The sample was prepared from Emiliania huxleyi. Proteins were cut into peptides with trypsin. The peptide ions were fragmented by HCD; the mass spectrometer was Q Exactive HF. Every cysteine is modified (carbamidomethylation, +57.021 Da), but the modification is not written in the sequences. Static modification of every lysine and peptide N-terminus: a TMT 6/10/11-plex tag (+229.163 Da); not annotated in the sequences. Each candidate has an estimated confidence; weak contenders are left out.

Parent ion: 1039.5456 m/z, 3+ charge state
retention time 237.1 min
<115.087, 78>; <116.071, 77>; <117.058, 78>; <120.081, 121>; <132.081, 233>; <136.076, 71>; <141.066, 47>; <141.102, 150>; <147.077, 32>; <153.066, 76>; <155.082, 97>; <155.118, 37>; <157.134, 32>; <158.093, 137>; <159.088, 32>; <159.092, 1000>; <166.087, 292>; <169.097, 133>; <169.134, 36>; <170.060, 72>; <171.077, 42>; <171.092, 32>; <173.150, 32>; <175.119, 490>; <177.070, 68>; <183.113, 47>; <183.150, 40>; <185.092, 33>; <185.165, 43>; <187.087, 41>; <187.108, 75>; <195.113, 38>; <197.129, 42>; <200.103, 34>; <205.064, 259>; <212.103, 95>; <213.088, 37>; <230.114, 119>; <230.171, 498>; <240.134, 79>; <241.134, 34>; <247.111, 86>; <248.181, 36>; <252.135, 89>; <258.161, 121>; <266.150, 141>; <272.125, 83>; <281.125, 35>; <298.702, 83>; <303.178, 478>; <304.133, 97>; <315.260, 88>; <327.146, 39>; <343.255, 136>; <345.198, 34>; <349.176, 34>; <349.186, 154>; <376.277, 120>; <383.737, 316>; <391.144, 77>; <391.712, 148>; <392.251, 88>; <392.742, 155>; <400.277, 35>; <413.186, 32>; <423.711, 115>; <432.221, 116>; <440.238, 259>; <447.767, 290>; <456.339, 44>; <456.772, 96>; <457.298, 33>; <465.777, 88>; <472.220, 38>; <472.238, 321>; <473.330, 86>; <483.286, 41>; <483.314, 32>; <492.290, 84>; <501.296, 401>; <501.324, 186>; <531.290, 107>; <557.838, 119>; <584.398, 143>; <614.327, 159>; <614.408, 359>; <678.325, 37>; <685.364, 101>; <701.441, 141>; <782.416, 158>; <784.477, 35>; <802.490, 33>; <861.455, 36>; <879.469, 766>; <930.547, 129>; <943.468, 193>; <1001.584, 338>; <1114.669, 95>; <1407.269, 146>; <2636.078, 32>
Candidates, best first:
* LGTLSTQALVDGLWVM[Oxidation]GWPPAM[Oxidation]VEGAR, 0.99
Explained intensity: 55%; Backbone bonds with an ion: 16 of 26; Order taken from the database: V10-W18, P20-A21, G25-A26
Explained peaks: 175.119 [y1 +R], 303.178 [y3 +GA], 432.221 [y4 +E], 531.290 [y5 +V], 266.150 [y5^2+], 678.325 [y6 +M[Oxidation]], 423.711 [y8^2+ +PA], 943.468 [y9 +P], 472.238 [y9^2+], 343.255 [b1 +L], 400.277 [b2 +G], 501.324 [b3 +T], 614.408 [b4 +L], 701.441 [b5 +S], 802.490 [b6 +T], 930.547 [b7 +Q], 1001.584 [b8 +A], 1114.669 [b9 +L], 158.093 [y1-NH3], 614.327 [y6-CH4SO], 685.364 [y7-CH4SO], 782.416 [y8-CH4SO], 391.712 [y8-CH4SO^2+], 879.469 [y9-CH4SO], 440.238 [y9-CH4SO^2+], 483.314 [b3-H2O], 784.477 [b6-H2O], 315.260 [a1], 473.330 [a3], 272.125 [internal VDG], 304.133 [internal VM[Oxidation]G], 391.144 [internal M[Oxidation]GW], 413.186 [internal PPAM[Oxidation]], 472.220 [internal DGLW], 159.092 [immonium W], 230.171 [intact tag]